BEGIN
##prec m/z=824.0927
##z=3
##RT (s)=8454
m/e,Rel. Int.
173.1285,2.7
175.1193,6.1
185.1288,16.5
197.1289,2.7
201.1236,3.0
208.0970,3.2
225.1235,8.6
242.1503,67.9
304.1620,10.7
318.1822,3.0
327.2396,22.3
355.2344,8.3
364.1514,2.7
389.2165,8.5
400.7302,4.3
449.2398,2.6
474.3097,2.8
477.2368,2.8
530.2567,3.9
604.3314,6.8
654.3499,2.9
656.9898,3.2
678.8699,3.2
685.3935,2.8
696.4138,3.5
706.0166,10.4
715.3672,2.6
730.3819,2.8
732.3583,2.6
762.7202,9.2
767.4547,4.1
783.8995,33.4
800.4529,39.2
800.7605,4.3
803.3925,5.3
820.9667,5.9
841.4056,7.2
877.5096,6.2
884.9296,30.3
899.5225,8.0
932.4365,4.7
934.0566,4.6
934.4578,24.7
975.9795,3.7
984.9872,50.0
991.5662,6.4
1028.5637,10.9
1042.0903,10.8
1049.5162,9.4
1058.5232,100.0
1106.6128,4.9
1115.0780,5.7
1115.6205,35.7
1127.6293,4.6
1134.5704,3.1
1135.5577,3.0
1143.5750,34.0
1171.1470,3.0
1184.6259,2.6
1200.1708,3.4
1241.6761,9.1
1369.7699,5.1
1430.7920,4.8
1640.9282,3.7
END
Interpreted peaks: 175.1193 = y1; 304.1620 = y2; 530.2567 = y4; 732.3583 = y6; 803.3925 = y7; 932.4365 = y8; 715.3672 = y12^2; 783.8995 = y13^2; 841.4056 = y14^2; 884.9296 = y15^2; 934.4578 = y16^2; 984.9872 = y17^2; 1058.5232 = y18^2; 1143.5750 = y20^2; 762.7202 = y20^3; 185.1288 = b2; 242.1503 = b3; 355.2344 = b4; 975.9795 = y17-18^2; 1049.5162 = y18-18^2; 1134.5704 = y20-18^2; 327.2396 = a4; 173.1285 = int(TV-28); 201.1236 = int(TV); 318.1822 = int(GIF)
Peptide: ALGIFTVSDHILRDEATTPEER
How sure: firm, 99%
Not ruled out: none
PTMs: none; Formula: C107H172N30O37; Monoisotopic mass: 2469.2500 Da; Error: +2.5 ppm; Intensity explained: 64%; Residues the ladder does not order: A1-L2, I11-D14, P19-E20
Probably co-isolated: LQFTDILGTIKNVEVPVSQLEK, 3+, precursor 824.47. Ions: 389.2165 = b3; 604.3314 = y5; 800.4529 = y7; 899.5225 = y8; 1028.5637 = y9; 1127.6293 = y10; 1241.6761 = y11; 1369.7699 = y12; 1640.9282 = y15

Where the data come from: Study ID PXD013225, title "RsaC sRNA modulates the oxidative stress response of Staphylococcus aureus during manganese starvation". Sample origin: Staphylococcus aureus. Conditions of this sample: material: cytoplasmic proteins; method: label-free nanoLC-MS/MS. enzyme=trypsin.